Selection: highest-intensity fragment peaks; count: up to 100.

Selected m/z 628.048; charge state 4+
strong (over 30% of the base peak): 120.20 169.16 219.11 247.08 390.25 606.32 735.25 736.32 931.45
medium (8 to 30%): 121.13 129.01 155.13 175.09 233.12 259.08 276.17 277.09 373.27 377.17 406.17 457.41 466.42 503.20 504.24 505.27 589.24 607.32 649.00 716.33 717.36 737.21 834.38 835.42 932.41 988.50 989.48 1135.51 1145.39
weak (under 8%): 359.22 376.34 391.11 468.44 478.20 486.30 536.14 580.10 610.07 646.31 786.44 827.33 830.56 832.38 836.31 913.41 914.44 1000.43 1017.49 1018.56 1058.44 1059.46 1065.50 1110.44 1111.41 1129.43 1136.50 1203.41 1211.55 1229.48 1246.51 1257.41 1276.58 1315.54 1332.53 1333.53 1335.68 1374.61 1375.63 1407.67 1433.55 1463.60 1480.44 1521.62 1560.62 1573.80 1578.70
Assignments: 175.09 y1 +R; 276.17 y2 +T; 390.25 y3 +N; 503.20 y4 +L; 606.32 y5 +C; 735.25 y6 +E; 834.38 y7 +V; 931.45 y8 +P; 466.42 y8^2; 988.50 y9 +G; 1135.51 y10 +F; 247.08 b2 +VF; 505.27 b4 +EE; 1058.44 b8; 1145.39 b9 +S; 1246.51 b10 +T; 1374.61 b11 +Q; 1521.62 b12 +F; 1578.70 b13 +G; 259.08 y2-17; 486.30 y4-17; 589.24 y5-17; 913.41 y8-18; 1229.48 b10-17; 219.11 a2; 717.36 y6-18 or y13-18^2; 120.20 imm. F; 391.11 y3 13C; 504.24 y4 13C; 607.32 y5 13C; 736.32 y6 13C; 835.42 y7 13C; 932.41 y8 13C; 989.48 y9 13C; 1136.50 y10 13C; 1375.63 b11 13C
Match: VFEEYKDFSTQFGPVECLNTR (prob. 99%)
Theoretical neutral mass: 2508.1631 Da
Intensity explained: 69%
Cleavages seen: 15 of 20
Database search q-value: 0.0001
From protein: Pyruvate carboxylase (LOC108715122, A0A1L8GCZ4)
Location: 1015-1035
Taxon: Xenopus laevis
Order not fixed by the main ion series: V1-F2, Y5-F8

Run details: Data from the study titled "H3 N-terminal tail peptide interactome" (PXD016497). Sample source (organism): Xenopus laevis. Sample conditions: material: egg extract; extract: biotinylated H3.3 N-terminal tail peptide pull-down, streptavidin beads. Cleaved with trypsin. Instrument: Orbitrap Fusion; fragmentation: HCD. The fragment scans are low resolution (about ±0.5 m/z).